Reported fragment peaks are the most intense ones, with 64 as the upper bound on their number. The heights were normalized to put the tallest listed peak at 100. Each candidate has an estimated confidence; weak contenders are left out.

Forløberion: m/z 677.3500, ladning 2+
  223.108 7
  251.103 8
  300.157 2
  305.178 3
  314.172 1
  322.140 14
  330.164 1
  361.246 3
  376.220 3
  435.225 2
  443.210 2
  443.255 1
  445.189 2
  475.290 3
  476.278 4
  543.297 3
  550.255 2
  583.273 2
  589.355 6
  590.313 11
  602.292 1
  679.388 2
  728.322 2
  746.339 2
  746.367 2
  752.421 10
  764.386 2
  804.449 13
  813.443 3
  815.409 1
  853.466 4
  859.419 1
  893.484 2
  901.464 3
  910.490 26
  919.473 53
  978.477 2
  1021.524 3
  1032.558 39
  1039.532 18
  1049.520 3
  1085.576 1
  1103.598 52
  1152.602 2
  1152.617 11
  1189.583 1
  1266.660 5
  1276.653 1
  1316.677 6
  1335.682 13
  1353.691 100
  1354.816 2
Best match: SYALDK[hydroxyisobutyryl]DVASAK
Est. probability: 90%
Molecular formula: C59H96N14O22 | Intensity explained: 72% | From protein: Leucine-rich PPR motif-containing protein, mitochondrial (Lrpprc, Q6PB66) | Location: 1325-1336 | Observed mass: 1352.685 Da | Residues the ladder does not order: S10-K12
Fragment assignments:
  223.108 a_2
  251.103 b_2
  300.157 ALD internal
  305.178 y_3
  322.140 b_3
  330.164 DK[hydroxyisobutyryl] internal
  376.220 y_4
  435.225 b_4
  475.290 y_5
  543.297 y_10-H2O²⁺
  550.255 b_5
  590.313 y_6
  746.367 b_6-H2O
  764.386 b_6
  804.449 y_7
  901.464 y_8-H2O
  919.473 y_8
  978.477 b_8
  1021.524 a_9
  1032.558 y_9
  1049.520 b_9
  1085.576 y_10-H2O
  1103.598 y_10
  1189.583 b_11-H2O
  1266.660 y_11
  1353.691 prec

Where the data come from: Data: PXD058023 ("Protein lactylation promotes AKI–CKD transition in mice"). organism=Mus musculus. Sample conditions: material: kidney. Digestion was done with trypsin. The mass spectrometer was timsTOF Pro. Note that fragments of known charge are reported as if singly charged.